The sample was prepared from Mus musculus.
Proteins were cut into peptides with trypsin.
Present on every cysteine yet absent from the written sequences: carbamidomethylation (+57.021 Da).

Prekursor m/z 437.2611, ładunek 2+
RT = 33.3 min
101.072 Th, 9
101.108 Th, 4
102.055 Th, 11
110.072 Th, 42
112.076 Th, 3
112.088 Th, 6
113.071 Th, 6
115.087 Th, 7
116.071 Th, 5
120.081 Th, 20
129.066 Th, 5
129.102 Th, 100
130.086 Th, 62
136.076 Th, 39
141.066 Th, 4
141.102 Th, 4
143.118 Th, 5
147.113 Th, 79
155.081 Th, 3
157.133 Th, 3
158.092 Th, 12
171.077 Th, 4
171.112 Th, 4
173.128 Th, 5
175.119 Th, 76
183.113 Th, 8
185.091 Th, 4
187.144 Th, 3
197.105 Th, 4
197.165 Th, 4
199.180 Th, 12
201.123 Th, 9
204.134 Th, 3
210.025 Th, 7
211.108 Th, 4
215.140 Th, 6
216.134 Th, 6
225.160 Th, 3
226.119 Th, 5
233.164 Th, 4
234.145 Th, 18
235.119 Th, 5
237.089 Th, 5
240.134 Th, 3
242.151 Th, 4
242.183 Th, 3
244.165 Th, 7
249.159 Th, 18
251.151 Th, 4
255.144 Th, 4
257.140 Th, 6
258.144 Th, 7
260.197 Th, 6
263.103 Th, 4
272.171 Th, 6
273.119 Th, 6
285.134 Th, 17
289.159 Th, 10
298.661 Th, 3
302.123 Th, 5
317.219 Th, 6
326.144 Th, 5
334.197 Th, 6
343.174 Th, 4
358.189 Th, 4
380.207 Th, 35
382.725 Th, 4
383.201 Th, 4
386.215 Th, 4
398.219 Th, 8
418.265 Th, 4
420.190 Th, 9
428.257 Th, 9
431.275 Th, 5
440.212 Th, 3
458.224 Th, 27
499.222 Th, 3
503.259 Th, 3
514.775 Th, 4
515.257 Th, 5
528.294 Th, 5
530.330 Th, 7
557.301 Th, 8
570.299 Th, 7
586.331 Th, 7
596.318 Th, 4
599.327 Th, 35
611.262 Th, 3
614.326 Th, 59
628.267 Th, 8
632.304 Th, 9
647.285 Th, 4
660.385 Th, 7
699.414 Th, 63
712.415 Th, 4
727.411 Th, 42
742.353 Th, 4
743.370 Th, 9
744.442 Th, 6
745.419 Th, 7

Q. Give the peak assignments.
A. 147.113 (y1), 260.197 (y2), 317.219 (y3), 418.265 (y4), 660.385 (y6), 343.174 (b3), 557.301 (b5), 614.326 (b6), 727.411 (b7), 129.102 (y1-H2O), 130.086 (y1-NH3), 201.123 (y4-NH3^2), 197.105 (b2-NH3), 326.144 (b3-NH3), 596.318 (b6-H2O), 298.661 (b6-H2O^2), 586.331 (a6), 699.414 (a7), 428.257 (precursor-H2O^2), 101.108 (K immonium), 102.055 (E immonium), 112.088 (R-NH3 immonium)

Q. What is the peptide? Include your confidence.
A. GRELTGLK - confident, 99%

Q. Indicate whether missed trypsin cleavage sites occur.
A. Count: 1. Location: after R2.

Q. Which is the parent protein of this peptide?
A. Lamin-B1 (Lmnb1, P14733), residues 73 to 80.

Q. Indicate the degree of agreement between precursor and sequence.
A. With a calculated m/z of 437.2613, the error comes to -0.4 ppm.

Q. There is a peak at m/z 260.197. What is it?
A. At m/z 260.197: y2, corresponding to the last 2 residues (LK), charge 1+.